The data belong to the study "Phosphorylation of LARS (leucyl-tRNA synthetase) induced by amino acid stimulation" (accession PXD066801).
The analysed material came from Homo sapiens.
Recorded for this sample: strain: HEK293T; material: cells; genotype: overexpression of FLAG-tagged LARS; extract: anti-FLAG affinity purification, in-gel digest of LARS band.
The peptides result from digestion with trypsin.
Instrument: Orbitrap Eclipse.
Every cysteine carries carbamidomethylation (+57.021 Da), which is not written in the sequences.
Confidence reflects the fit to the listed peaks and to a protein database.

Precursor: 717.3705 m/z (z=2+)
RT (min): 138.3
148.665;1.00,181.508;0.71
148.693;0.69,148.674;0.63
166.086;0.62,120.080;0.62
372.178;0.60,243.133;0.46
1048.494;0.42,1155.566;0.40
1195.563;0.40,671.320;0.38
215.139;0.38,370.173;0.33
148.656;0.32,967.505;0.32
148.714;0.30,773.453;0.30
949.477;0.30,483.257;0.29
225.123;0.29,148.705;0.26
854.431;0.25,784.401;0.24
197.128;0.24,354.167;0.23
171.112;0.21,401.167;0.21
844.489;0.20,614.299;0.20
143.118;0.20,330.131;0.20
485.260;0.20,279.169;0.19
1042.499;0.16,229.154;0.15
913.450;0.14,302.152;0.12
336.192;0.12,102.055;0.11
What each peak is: 166.086 = y1 +F, 279.169 = y2 +L, 336.192 = y3 +G, 949.477 = y9, 243.133 = b2 +EI, 372.178 = b3 +E, 485.260 = b4 +L, 854.431 = b8, 967.505 = b9 +L, 1155.566 = b11 +MG, 225.123 = b2-H2O, 354.167 = b3-H2O, 102.055 = a1, 215.139 = a2, 302.152 = int(LMG), 370.173 = int(PSGQ), 483.257 = int(PSGQL), 614.299 = int(PSGQLM), 120.080 = imm. F
Putative peptide: EIELPSGQLMGLF - secure, 99%
Chemical formula: C65H104N14O20S; Precursor mass error: -0.5 ppm; Explained intensity: 45%; Backbone bonds with an ion: 8 of 12; Protein: RNA cytidine acetyltransferase (NAT10, Q9H0A0); Organism: Homo sapiens; Observed mass: 1432.726 Da; Specificity: one end was not made by the enzyme